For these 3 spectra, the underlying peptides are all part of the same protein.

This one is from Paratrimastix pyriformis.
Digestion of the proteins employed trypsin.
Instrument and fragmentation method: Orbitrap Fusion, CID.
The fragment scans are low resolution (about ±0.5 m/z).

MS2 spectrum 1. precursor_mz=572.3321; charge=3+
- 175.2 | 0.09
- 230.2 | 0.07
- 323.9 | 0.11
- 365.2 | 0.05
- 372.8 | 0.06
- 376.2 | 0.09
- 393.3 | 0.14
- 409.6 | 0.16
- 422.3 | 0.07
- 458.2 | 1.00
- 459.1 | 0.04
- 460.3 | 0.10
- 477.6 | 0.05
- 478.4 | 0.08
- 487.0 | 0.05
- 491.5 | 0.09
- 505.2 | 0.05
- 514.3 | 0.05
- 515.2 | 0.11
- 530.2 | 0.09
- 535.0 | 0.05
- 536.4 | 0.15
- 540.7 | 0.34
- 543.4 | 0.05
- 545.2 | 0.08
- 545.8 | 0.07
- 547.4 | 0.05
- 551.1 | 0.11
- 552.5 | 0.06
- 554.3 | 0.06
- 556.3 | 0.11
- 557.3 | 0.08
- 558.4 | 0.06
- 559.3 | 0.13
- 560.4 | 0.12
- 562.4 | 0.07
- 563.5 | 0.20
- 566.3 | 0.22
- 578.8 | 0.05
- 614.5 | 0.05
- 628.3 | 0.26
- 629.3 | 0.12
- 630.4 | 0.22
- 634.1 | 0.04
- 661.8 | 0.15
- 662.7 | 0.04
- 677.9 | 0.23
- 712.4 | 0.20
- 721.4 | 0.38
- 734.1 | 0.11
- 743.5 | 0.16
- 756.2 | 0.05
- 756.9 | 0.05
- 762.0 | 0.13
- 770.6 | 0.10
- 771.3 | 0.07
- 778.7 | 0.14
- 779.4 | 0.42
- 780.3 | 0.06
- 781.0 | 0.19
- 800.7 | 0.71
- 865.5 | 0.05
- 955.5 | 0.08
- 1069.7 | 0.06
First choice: (+229.16)-YPRPGDGLAVVSVR
Estimated probability: 99%
Other contenders: none
Explained peaks: 175.2 -> y1, 323.9 -> b3++, 365.2 -> a1, 393.3 -> b1, 409.6 -> y12+++, 458.2 -> y9++ or b6++, 460.3 -> y4, 543.4 -> b8++, 559.3 -> y5, 578.8 -> b9++, 628.3 -> b10++ or b3-H2O, 630.4 -> y6, 661.8 -> y13++, 677.9 -> b11++, 712.4 -> b12-H2O++, 721.4 -> b12++, 743.5 -> b4 or y7, 762.0 -> b13-H2O++, 800.7 -> y8, 955.5 -> y10-NH3 or b7-NH3, 1069.7 -> y11

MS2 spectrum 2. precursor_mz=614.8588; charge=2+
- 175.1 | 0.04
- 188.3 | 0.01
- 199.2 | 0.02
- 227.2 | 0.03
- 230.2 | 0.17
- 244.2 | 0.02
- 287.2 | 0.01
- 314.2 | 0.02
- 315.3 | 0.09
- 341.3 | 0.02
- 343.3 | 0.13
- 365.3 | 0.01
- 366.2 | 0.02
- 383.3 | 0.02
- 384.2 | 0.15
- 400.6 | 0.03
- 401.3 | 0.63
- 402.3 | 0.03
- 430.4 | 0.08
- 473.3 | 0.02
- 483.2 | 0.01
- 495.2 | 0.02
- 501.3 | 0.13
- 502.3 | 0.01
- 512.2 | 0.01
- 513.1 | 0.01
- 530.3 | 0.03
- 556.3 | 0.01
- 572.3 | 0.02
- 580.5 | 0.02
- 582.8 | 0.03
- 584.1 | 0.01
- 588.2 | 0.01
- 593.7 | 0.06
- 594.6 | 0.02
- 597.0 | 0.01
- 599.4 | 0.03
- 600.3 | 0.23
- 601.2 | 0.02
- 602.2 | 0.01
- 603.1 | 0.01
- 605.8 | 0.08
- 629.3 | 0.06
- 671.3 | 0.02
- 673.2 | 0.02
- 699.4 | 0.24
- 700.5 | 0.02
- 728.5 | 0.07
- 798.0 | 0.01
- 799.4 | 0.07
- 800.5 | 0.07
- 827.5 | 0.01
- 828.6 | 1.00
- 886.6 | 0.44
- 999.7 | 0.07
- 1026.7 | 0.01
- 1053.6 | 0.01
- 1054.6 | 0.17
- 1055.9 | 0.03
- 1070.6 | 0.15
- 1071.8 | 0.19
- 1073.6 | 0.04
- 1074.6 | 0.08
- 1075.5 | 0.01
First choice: (+229.16)-ISAVVEPER
Estimated probability: 99%
Other contenders: none
Explained peaks: 175.1 -> y1, 315.3 -> a1, 343.3 -> b1, 383.3 -> y3-H2O, 384.2 -> y3-NH3, 401.3 -> y3, 430.4 -> b2, 473.3 -> a3, 501.3 -> b3, 502.3 -> b3 isotope, 530.3 -> y4, 600.3 -> b4, 601.2 -> b4 isotope, 605.8 -> p-H2O++, 629.3 -> y5, 699.4 -> b5, 700.5 -> b5 isotope, 728.5 -> y6, 799.4 -> y7, 828.6 -> b6, 886.6 -> y8, 1054.6 -> b8

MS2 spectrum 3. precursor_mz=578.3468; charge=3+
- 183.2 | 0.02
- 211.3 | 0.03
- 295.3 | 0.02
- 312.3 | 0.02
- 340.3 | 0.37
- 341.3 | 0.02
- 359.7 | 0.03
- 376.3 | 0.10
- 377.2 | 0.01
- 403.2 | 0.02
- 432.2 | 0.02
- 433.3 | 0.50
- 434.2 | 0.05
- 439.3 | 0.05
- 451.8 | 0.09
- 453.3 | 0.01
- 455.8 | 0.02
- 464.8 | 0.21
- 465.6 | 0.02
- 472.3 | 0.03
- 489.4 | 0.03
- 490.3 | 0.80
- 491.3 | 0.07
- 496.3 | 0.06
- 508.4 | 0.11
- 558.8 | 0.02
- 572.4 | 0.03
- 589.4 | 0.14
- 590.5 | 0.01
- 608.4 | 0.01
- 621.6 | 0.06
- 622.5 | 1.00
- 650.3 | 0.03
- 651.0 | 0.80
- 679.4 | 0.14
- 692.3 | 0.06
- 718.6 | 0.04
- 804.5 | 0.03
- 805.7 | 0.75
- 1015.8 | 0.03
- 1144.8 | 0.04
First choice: (+229.16)-EVYALPLEVGGK(+229.16)
Estimated probability: 99%
Other contenders: none
Explained peaks: 295.3 -> y4++, 359.7 -> y5++, 376.3 -> y1, 377.2 -> y1 isotope, 433.3 -> y2, 434.2 -> y2 isotope, 451.8 -> b6++, 455.8 -> y7-H2O++, 464.8 -> y7++, 472.3 -> y3-H2O, 490.3 -> y3, 491.3 -> y3 isotope, 508.4 -> b7++, 589.4 -> y4, 590.5 -> y4 isotope, 621.6 -> b3, 622.5 -> b9++, 651.0 -> b10++, 679.4 -> b11++, 692.3 -> b4, 718.6 -> y5, 805.7 -> b5, 1015.8 -> b7, 1144.8 -> b8

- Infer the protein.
  Dipeptidyl aminopeptidase B (PAPYR_5203, A0ABQ8UI67).

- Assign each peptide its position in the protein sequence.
  YPRPGDGLAVVSVR (301-314), EVYALPLEVGGK (459-470), ISAVVEPER (715-723).

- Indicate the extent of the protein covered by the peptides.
  4% coverage, from 35 of 817 residues.